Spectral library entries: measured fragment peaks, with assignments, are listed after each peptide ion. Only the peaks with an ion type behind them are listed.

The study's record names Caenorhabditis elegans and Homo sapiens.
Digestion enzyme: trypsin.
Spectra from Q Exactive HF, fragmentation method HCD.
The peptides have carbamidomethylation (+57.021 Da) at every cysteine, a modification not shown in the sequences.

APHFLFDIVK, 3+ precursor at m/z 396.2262
84.0814	18	Imm-K-NH3
86.0971	60	Imm-L/I
88.0399	4	Imm-D
110.0717	23	Imm-H
120.0811	100	Imm-F
129.1024	29	y1-H2O
130.0864	25	y1-NH3
141.1024	10	a2
147.1129	48	y1
169.0972	9	b2
185.1648	6	int IV-CO
201.1231	13	int DI-CO
207.1246	8	int PH-CO
213.1597	4	int IV
228.1690	3	y2-H2O
229.1179	14	int DI
233.1647	4	int FL-CO
235.1194	41	int PH
246.1813	30	y2
257.1398	7	int HF-CO
261.1587	4	int FL
263.1019	6	int FD
285.1349	12	int HF
288.1448	6	b3-H2O
306.1560	11	b3
359.2653	9	y3
376.1873	10	int LFD
382.1885	9	int PHF
398.2187	4	int HFL
425.2289	5	a4
453.2267	10	b4
474.2930	14	y4
495.2702	6	int PHFL
509.7891	8	y8 2+
523.2545	5	int FLFD
538.3128	5	a5
566.3101	7	b5
621.3594	8	y5
734.4435	4	y6
757.3665	5	int PHFLFD
881.5118	6	y7
Conf.: 0.99

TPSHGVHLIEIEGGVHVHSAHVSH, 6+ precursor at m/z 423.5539
209.1044	17	int AH
209.1393	35	int VH-CO
215.1390	60	int IE-CO
225.0990	61	y2-H2O
237.1354	49	int VH
240.1222	32	y4 2+
243.1092	100	y2
243.1338	18	int IE
294.1558	67	int HGV
296.1345	19	int HSA
337.5008	18	y9 3+
342.1774	34	y3
349.6732	29	b7-H2O 2+
351.1781	16	int GGVH
358.6765	74	b7 2+
395.2029	21	int VHSA
406.2144	14	b8-H2O 2+
407.2397	30	int GVHL
408.5400	21	y12 3+
415.2188	80	b8 2+
428.2188	21	y8-H2O 2+
431.2175	15	int HGVH
462.2101	24	b5-H2O
471.7607	24	b9 2+
479.2339	29	y4
480.2268	18	b5
505.7527	18	y9 2+
532.2623	25	y15 3+
536.2838	37	b10 2+
550.2711	14	y5
561.2812	16	b6-H2O
579.2890	24	b6
612.2993	22	y12 2+
615.3021	39	int PSHGVH
619.2924	15	y6-H2O
637.3035	21	y6
676.8286	22	y13 2+
698.3351	20	b7-H2O
716.3455	35	b7
774.3572	26	y7
Conf.: 0.99

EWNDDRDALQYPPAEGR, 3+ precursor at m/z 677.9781
141.1022	6	int PA-CO
158.0922	7	y1-NH3
159.0917	11	Imm-W
169.0971	7	int PA
175.1198	16	y1
232.1411	15	y2
242.1501	6	int LQ
261.1241	6	int YP
265.1414	14	y5 2+
288.1333	9	a2
313.6661	49	y6 2+
529.2733	61	y5
609.2971	10	y6-NH3
626.3266	100	y6
744.3672	9	y13 2+
789.3922	26	y7
801.8799	6	y14 2+
858.9011	17	y15 2+
900.4120	8	y8-NH3
913.3363	10	b7-H2O
917.4416	7	y8
984.3815	26	b8-H2O
1002.3898	8	b8
1097.4626	13	b9-H2O
1115.4840	15	b9
1225.5166	10	b10-H2O
1243.5387	14	b10
Conf.: 0.99

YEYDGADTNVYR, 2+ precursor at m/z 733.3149
101.0717	10	int GA-CO
102.0554	12	Imm-E
129.0656	5	int GA
136.0758	100	Imm-Y
158.0920	5	y1-NH3
175.1193	23	y1
199.0705	7	int DT-H2O
214.1201	4	int NV
217.0816	5	int DT
244.0924	6	int DGA
265.1180	58	a2
279.0957	4	int YD
293.1129	38	b2
336.1216	4	int YDG
338.1812	9	y2
652.3433	20	y5
767.3726	14	y6
838.4094	5	y7
895.4269	34	y8
1010.4568	22	y9
1173.5172	35	y10
1302.5626	4	y11
Conf.: 0.99

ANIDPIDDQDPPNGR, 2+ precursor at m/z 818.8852
158.0925	7	a2
169.0606	7	b2-NH3
175.1195	27	y1
183.1494	11	int PI-CO
186.0875	45	b2
200.1394	4	int NI-CO
211.1446	4	int PI
213.0879	4	int DP
228.1341	3	int NI
232.1407	4	y2
299.1732	5	b3
326.1721	9	int IDP
343.1611	7	int NID
414.1987	4	b4
441.1982	7	y8-NH3 2+
523.2614	5	y5-NH3
540.2896	100	y5
612.2883	8	y11 2+
783.3785	5	y7
898.3998	5	y8
1013.4231	10	y9
1126.5143	5	y10
1223.5614	23	y11
1338.5864	6	y12
Conf.: 0.99